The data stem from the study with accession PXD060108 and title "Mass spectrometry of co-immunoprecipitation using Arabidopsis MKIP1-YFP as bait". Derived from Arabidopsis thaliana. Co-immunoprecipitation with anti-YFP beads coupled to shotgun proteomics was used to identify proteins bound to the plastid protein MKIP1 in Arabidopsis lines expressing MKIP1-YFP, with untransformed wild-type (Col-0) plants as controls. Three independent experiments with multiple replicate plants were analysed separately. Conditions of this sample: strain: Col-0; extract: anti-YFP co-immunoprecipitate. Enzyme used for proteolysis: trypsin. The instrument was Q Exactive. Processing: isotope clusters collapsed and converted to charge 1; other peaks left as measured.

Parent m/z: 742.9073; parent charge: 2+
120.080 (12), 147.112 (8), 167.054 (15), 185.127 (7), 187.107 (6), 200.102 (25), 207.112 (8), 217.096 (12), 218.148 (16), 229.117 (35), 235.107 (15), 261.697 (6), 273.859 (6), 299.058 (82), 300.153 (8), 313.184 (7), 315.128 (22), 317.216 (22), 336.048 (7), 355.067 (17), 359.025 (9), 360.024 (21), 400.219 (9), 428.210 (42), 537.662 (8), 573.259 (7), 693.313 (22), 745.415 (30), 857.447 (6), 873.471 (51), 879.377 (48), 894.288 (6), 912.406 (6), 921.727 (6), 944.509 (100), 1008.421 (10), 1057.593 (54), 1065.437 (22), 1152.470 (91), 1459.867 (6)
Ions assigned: 147.112: y1; 185.127: int LA; 200.102: int AQ; 218.148: y2; 229.117: b2; 300.153: b3; 313.184: int AQL; 315.128: int DAQ; 317.216: y3; 400.219: a4; 428.210: b4; 745.415: y7; 873.471: y8; 944.509: y9; 1057.593: y10
Top candidate: IDAQLAQSQNVVAK - 0.99
Theoretical neutral mass: 1483.7995 Da
Error: +0.4 ppm
Matched intensity: 49%
Cleavages seen: 9 of 13
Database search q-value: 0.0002